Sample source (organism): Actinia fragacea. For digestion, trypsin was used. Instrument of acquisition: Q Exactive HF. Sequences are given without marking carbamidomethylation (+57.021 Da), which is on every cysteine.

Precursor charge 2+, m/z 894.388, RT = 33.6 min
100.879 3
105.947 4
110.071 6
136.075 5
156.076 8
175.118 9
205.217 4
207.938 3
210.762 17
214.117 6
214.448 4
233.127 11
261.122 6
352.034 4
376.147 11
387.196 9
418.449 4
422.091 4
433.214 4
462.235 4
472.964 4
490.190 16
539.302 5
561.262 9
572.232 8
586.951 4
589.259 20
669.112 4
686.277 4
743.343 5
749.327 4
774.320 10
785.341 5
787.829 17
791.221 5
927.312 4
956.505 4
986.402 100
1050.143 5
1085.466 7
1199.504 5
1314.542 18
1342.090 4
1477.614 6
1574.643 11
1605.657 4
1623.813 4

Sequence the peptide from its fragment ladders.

Neutral precursor mass: 1786.761 Da, from m/z 894.388 at charge 2+.

Here is the y series, read from the C-terminus and starting from water plus a proton (19.018):
y1 175.118: +156.100 = R
y3 387.196: +212.078 = a gap, perhaps D + P
y ion 774.320: +387.124 = an unread stretch
y ion 986.402: +212.082 = a gap, perhaps D + P
y ion 1085.466: +99.064 = V
y ion 1199.504: +114.038 = N
y ion 1314.542: +115.038 = D
y ion 1477.614: +163.072 = Y
Final y -> MH+: 310.15 = an unread stretch

b series read N-terminus first; origin at a proton (1.007):
b2 214.117: +213.110 = a gap, perhaps G + R, or N + V
b ion 589.259: +375.142 = an unread stretch

The complement of y 1477.614 lies 97.05 from b 214.117: P

Reading, N- to C-terminus: [213.110 Da]PYDNV[212.082 Da][387.124 Da][212.078 Da]R (unresolved stretches are given as masses).

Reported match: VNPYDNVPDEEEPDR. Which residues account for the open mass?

Gap 213.110 -> VN (213.111)
Gap 212.082 -> PD (212.080)
Gap 387.124 -> EEE (387.128)
Gap 212.078 -> PD (212.080)
Its calculated mass is 1786.765 Da, and the precursor gives 1786.761.

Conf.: confident
Ion assignments: 136.08 (imm Y), 175.12 (y1), 214.12 (b2), 233.13 (PY-CO internal), 261.12 (PY internal), 376.15 (PYD internal), 387.20 (y3), 490.19 (NPYD internal), 561.26 (a5), 572.23 (b5-NH3), 589.26 (b5), 686.28 (b6-NH3), 774.32 (y6), 785.34 (b7-NH3), 787.83 (y13²⁺), 986.40 (y8), 1085.47 (y9), 1199.50 (y10), 1314.54 (y11), 1477.61 (y12), 1574.64 (y13)